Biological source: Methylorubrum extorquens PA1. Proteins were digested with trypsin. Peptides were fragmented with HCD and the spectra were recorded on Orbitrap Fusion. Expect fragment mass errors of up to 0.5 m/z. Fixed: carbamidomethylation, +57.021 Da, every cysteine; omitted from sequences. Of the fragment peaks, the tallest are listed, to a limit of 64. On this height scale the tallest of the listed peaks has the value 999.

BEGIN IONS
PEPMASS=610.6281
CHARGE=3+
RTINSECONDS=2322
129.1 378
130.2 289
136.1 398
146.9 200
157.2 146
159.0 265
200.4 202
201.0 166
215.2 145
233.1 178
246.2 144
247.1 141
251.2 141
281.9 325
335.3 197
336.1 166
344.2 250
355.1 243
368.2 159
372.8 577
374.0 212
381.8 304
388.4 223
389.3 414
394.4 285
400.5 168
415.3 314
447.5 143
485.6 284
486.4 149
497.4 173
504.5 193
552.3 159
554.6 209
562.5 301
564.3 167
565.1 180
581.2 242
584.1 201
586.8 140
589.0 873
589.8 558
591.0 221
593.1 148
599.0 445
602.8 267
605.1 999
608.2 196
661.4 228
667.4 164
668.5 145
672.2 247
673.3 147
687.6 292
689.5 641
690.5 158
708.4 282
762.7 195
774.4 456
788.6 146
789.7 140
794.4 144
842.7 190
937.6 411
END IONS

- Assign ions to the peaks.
  y(3) 400.5
y(5) 687.6
y(6) 774.4
y(7) 937.6
y(11)(2+) 708.4
b(3) 415.3
b(4) 562.5
b(4)(2+) 281.9
b(5) 661.4
b(6)(2+) 381.8
b(7)(2+) 447.5
b(13)(2+) 842.7
a(1) or y(1)-18 129.1
p-18(3+) 605.1
immonium Y 136.1
immonium W 159.0

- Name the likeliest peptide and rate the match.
  REEM(+15.99)VTMYSWTRPK
Confidence: 0.98